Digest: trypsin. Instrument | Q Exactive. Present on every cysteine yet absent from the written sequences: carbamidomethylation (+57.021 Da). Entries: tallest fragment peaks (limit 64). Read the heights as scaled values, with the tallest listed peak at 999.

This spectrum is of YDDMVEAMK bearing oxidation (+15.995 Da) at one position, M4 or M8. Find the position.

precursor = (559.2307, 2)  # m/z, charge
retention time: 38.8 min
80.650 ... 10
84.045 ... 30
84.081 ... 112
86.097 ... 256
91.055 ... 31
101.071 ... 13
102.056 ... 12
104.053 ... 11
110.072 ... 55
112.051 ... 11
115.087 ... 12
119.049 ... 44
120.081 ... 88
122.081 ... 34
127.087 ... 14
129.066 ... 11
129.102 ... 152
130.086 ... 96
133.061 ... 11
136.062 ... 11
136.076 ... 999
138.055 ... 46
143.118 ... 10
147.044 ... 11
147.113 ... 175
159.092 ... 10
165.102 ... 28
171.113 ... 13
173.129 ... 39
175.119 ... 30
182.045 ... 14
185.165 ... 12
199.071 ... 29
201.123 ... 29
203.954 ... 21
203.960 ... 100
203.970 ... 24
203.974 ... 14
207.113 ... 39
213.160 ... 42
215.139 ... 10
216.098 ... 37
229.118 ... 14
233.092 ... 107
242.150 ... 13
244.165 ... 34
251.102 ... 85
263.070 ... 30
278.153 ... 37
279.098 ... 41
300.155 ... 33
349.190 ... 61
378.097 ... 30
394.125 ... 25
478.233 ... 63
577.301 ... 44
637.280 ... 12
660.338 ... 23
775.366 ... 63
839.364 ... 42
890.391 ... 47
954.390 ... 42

The modification sits at M4, so the peptide is YDDM(+15.99)VEAMK. On the basis of y3 at 349.190, y4 at 478.233 and y5 at 577.301, the site that fits is M4, not M8.

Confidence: secure, 99%
Ion assignments: 84.045 = immonium E-H2O | 84.081 = immonium K-NH3 | 102.056 = immonium E | 104.053 = immonium M | 129.102 = y1-H2O | 130.086 = y1-NH3 | 136.076 = immonium Y | 147.113 = y1 | 201.123 = int(VE-CO) | 229.118 = int(VE) | 251.102 = a2 | 263.070 = int(DM(+15.99)) | 278.153 = y2 | 279.098 = b2 | 300.155 = int(VEA) | 349.190 = y3 | 378.097 = int(DDM(+15.99)) | 394.125 = b3 | 478.233 = y4 | 577.301 = y5 | 660.338 = y6-CH4SO | 775.366 = y7-CH4SO | 839.364 = y7 | 890.391 = y8-CH4SO | 954.390 = y8